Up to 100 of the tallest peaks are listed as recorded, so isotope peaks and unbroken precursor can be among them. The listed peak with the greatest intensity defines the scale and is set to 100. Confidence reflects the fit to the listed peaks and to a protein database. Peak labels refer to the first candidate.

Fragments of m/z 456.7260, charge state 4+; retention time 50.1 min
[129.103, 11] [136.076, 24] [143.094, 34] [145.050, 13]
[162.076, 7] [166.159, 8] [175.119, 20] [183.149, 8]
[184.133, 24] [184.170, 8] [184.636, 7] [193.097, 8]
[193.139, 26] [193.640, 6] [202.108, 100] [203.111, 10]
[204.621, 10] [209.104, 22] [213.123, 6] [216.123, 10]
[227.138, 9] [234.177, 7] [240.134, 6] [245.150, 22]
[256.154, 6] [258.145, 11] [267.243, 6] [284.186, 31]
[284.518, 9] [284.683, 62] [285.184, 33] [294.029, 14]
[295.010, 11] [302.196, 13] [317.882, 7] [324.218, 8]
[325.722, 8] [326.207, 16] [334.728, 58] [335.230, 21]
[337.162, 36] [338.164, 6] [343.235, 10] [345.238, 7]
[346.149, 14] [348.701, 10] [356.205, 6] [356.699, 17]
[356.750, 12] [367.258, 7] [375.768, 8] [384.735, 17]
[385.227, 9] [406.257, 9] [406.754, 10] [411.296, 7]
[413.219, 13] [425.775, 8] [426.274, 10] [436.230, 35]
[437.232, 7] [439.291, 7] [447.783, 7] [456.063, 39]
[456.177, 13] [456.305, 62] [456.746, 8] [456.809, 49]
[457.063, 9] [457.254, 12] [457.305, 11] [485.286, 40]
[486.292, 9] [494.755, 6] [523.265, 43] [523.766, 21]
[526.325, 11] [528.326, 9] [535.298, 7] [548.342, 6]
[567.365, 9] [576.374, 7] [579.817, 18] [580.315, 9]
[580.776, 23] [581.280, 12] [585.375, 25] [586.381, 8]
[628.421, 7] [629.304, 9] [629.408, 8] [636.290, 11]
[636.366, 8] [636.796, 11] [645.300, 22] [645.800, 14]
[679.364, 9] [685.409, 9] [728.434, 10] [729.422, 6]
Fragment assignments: 175.119 is y1 +R; 348.701 is y5 2+; 413.219 is y6 2+ +E; 494.755 is y7 2+ +Y; 523.265 is y8 2+ +G; 580.776 is y9 2+ +D; 645.300 is y10 2+ +E; 209.104 is b2 +AH; 337.162 is b3 +Q; 436.230 is b4 +V; 535.298 is b5 +V; 385.227 is y3-NH3; 679.364 is y5-NH3; 636.290 is y10-H2O 2+; 136.076 is imm. Y; 338.164 is b3 iso1; 437.232 is b4 iso1; 523.766 is y8 2+ iso1; 581.280 is y9 2+ iso1; 636.796 is y10-H2O 2+ iso1; 645.800 is y10 2+ iso1
Ranking:
1) AHQVVEDGYEFFARR (99%)
Chemical formula: C82H118N24O24
Mass error: -0.1 ppm
Intensity explained: 23%
Bond coverage: 10 of 14
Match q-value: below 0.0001
Protein: Serine/threonine-protein phosphatase (Esi_0058_0061, D7G4T1)
Location: 249-263
Organism: Ectocarpus siliculosus
Measured neutral mass: 1822.875 Da

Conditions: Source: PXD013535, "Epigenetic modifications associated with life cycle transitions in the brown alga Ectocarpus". Taxonomy: Ectocarpus siliculosus. Sample details: strain: Ec32; material: histones from isolated nuclei; extract: acid-extracted histones, SDS-PAGE gel band, protease digest. enzyme=trypsin. Mass spectrometer: Q Exactive HF-X. Fragmentation method: HCD.